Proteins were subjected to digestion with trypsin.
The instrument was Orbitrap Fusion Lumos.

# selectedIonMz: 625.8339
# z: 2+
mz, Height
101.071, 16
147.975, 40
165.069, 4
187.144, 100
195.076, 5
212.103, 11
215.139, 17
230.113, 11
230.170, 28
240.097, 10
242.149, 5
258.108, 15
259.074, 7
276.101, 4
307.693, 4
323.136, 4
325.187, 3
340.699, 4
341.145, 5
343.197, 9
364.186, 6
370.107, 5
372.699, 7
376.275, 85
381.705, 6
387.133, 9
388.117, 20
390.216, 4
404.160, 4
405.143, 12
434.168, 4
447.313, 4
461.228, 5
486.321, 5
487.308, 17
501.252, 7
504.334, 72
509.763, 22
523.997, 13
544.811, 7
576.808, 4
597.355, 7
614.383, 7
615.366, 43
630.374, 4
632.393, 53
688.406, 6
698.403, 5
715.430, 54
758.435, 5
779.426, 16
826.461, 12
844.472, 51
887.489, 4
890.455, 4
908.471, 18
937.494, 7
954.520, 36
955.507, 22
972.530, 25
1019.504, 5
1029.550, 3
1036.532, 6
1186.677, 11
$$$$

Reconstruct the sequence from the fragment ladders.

At charge 2+, a precursor m/z of 625.8339 gives a neutral mass of 1249.653 Da.

y series, C-terminal residue first, counted from water plus a proton (19.018):
y1 376.275: +357.257 = K(+229.16)
y2 504.334: +128.059 = Q
y3 632.393: +128.059 = Q
y4 779.426: +147.033 = M(+15.99)
y5 908.471: +129.045 = E
y6 1036.532: +128.061 = Q
How far from the last y ion to MH+? 214.13 = a gap that could be L/I + T

b-ion ladder, read starting at the N-terminus, from a single proton (1.007):
b2 215.139: +214.132 = a gap that could be L/I + T
b3 343.197: +128.058 = Q

Together the steps give (214.132 Da)QEM[Oxidation]QQK[TMT6plex], with each open stretch written as its mass.

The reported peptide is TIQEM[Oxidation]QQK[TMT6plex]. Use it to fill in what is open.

214.132: TI, 214.132 by calculation
Calculated mass 1249.654 Da; observed 1249.653 Da.

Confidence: high
Explained peaks:
| m/z | ion |
|---|---|
| 376.275 | y1 |
| 504.334 | y2 |
| 632.393 | y3 |
| 779.426 | y4 |
| 390.216 | y4++ |
| 908.471 | y5 |
| 1036.532 | y6 |
| 215.139 | b2 |
| 343.197 | b3 |
| 486.321 | y2-H2O |
| 487.308 | y2-NH3 |
| 614.383 | y3-H2O |
| 615.366 | y3-NH3 |
| 715.430 | y4-CH4SO |
| 381.705 | y4-NH3++ |
| 844.472 | y5-CH4SO |
| 890.455 | y5-H2O |
| 972.530 | y6-CH4SO |
| 1019.504 | y6-NH3 |
| 509.763 | y6-H2O++ |
| 325.187 | b3-H2O |
| 187.144 | a2 |
| 230.113 | internal QE-CO |
| 240.097 | internal QE-H2O |
| 242.149 | internal IQ |
| 258.108 | internal QE |
| 276.101 | internal M[Oxidation]Q |
| 387.133 | internal QEM[Oxidation]-H2O |
| 404.160 | internal M[Oxidation]QQ |
| 405.143 | internal QEM[Oxidation] |
| 101.071 | Q immonium |
| 230.170 | intact tag |